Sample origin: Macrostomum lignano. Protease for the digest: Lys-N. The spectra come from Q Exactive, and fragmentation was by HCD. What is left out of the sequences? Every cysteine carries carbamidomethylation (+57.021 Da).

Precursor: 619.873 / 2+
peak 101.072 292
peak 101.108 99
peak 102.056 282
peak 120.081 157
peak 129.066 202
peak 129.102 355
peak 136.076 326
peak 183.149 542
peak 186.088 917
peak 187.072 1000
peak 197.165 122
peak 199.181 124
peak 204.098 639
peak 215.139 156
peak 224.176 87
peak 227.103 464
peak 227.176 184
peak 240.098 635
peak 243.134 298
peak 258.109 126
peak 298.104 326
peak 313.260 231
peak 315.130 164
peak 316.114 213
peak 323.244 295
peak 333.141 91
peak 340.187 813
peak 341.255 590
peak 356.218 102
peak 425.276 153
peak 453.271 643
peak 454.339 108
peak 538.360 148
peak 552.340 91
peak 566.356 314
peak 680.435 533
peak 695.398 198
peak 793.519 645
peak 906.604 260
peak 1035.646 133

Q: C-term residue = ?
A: It is glycine (G).

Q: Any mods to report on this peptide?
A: Modifications to report: none.

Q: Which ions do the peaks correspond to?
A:
  204.098 y2 +QG
  333.141 y3 +E
  341.255 b3 +KIV
  680.435 b6 +PEI
  793.519 b7 +L
  906.604 b8 +L
  1035.646 b9 +E
  186.088 y2-18
  187.072 y2-17
  315.130 y3-18
  316.114 y3-17
  224.176 b2-18
  323.244 b3-18
  101.108 a1
  313.260 a3
  340.187 int(PEI)
  356.218 int(EIL)
  453.271 int(PEIL)
  566.356 int(PEILL)
  695.398 int(PEILLE)
  101.072 imm. Q
  102.056 imm. E

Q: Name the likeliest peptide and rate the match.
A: KIVPEILLEQG, probability 99%

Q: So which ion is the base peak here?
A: It is y2-17 at m/z 187.072: the last 2 residues (QG), charge 1+ after loss of ammonia.

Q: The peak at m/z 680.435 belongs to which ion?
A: m/z 680.435 is due to b6, that is, the first 6 residues (KIVPEI), charge 1+.

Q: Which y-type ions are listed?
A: y2 and y3.